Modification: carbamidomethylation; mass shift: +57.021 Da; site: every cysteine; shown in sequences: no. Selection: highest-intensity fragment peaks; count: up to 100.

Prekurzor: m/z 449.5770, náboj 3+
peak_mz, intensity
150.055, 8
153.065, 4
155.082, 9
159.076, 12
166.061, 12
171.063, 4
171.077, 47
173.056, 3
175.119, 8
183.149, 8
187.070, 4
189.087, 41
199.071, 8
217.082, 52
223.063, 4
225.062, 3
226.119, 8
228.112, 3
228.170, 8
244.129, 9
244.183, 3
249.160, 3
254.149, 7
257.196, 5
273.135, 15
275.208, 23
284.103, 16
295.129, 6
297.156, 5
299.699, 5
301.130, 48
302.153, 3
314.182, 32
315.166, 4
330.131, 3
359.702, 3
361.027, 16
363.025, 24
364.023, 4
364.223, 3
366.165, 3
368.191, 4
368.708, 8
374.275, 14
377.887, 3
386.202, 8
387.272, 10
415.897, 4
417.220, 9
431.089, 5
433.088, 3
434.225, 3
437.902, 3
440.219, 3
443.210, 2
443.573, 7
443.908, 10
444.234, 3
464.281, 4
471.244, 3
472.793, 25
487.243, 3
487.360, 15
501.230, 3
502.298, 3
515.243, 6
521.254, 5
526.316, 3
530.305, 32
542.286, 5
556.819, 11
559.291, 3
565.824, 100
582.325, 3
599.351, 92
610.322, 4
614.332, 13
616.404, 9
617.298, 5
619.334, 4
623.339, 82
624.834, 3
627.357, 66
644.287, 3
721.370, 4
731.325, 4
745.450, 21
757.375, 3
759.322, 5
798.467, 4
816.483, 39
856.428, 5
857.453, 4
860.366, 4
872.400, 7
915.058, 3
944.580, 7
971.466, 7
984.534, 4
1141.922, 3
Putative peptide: TDADKAEEIVKK
P(correct): 99%
PTMs: none
Calculated mass: 1345.7089 Da
Precursor mass error: +0.2 ppm
Bonds covered: 10 of 11
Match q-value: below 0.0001
Protein: Aspartokinase (lysC, O67221)
Location: 311-322
Neutral mass: 1345.709 Da
Order not fixed by the main ion series: none
Matched peaks: 159.076 is internal DA-CO, 187.070 is internal DA, 189.087 is a2, 199.071 is b2-H2O, 217.082 is b2, 228.170 is internal VK, 244.129 is internal DK, 244.183 is y4 2+, 257.196 is y2-H2O, 275.208 is y2, 299.699 is y5-H2O 2+, 315.166 is internal ADK, 330.131 is internal AEE, 364.223 is y6-H2O 2+, 366.165 is b7 2+, 374.275 is y3, 386.202 is internal ADKA, 415.897 is y11 3+, 443.210 is internal AEEI, 443.573 is prec-H2O 3+, 443.908 is prec-H2O 3+ 13C, 464.281 is y8-NH3 2+, 471.244 is internal EEIV, 472.793 is y8 2+, 487.360 is y4, 530.305 is y9 2+, 556.819 is y10-H2O 2+, 565.824 is y10 2+, 614.332 is y11-H2O 2+, 616.404 is y5, 623.339 is y11 2+, 731.325 is b7, 745.450 is y6, 798.467 is y7-H2O, 816.483 is y7, 860.366 is b8, 944.580 is y8

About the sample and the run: Taxon: Aquifex aeolicus. Experimental condition: strain: VF5; material: cells; medium: SME mineral medium with H2/CO2 and thiosulfate; time: late exponential phase; extract: soluble fraction. The sample was digested using trypsin. The mass spectrometer used was Q Exactive, with HCD as the fragmentation method.